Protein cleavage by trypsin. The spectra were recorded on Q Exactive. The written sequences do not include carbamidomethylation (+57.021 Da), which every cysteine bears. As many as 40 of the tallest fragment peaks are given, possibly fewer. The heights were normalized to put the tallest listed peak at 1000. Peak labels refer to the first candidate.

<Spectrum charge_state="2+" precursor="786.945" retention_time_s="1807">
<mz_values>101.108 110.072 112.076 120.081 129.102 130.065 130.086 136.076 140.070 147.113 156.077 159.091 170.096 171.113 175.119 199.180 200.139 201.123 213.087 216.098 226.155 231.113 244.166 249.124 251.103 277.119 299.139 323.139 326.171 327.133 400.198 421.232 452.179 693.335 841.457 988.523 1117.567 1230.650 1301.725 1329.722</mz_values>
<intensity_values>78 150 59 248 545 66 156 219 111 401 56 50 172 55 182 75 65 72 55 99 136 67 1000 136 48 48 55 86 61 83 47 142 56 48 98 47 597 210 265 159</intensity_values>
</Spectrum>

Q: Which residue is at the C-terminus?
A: Lysine, K.

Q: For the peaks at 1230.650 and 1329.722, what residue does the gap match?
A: Gap of 99.072 observed, consistent with residue mass 99.068 for valine (V).

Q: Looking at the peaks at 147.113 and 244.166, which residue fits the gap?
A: The distance between the peaks is 97.053, which fits the residue mass of proline (P), 97.053.

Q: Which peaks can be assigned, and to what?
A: 244.17 = y2, 1117.57 = b9, 129.10 = y1-H2O, 147.11 = y1, 1301.73 = a11, 120.08 = immonium F, 136.08 = immonium Y, 1230.65 = b10, 1329.72 = b11, 130.09 = y1-NH3, 249.12 = a2, 226.16 = y2-H2O, 101.11 = immonium K, 326.17 = int. PLD, 693.34 = b5, 277.12 = b2

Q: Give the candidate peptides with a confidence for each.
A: EFPYRVPLDLVPK
Probability: 0.99